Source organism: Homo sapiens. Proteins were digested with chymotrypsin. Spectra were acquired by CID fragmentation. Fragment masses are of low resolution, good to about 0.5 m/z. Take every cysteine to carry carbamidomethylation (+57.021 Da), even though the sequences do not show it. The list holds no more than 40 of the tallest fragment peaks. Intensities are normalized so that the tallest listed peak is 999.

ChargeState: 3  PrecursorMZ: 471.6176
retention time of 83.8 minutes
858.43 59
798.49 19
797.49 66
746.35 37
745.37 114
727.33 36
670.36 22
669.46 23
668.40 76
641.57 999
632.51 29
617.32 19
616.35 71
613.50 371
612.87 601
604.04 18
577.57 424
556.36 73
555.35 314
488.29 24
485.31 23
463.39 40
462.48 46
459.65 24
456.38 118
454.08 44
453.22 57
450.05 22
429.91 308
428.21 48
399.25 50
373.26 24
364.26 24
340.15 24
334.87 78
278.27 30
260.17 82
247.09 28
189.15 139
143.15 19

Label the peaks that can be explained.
{"y2": 189.15, "y3": 260.17, "y5": 488.29, "y6": 616.35, "y7": 745.37, "y7^2+": 373.26, "y8": 858.43, "y8^2+": 429.91, "b4": 456.38, "b5": 555.35, "b5^2+": 278.27, "b6": 668.40, "b6^2+": 334.87, "b7": 797.49, "b7^2+": 399.25, "b10^2+": 577.57, "b11^2+": 612.87, "b12^2+": 641.57, "y7-H2O^2+": 364.26, "b12-H2O^2+": 632.51, "b5 13C": 556.36, "y6 13C": 617.32, "b6 13C": 669.46, "y7 13C": 746.35, "b7 13C": 798.49}

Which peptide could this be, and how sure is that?
KVDLVLEKEVAGL (prob. 99%)

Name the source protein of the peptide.
Ganglioside GM2 activator (GM2A, P17900), residues 81 to 93.

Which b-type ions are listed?
b4, b5, b6, b7, b10, b11 and b12.

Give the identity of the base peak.
You are looking at b12^2+ at m/z 641.57, which corresponds to the first 12 residues (KVDLVLEKEVAG), charge 2+.

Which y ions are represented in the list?
y2, y3, y5, y6, y7 and y8.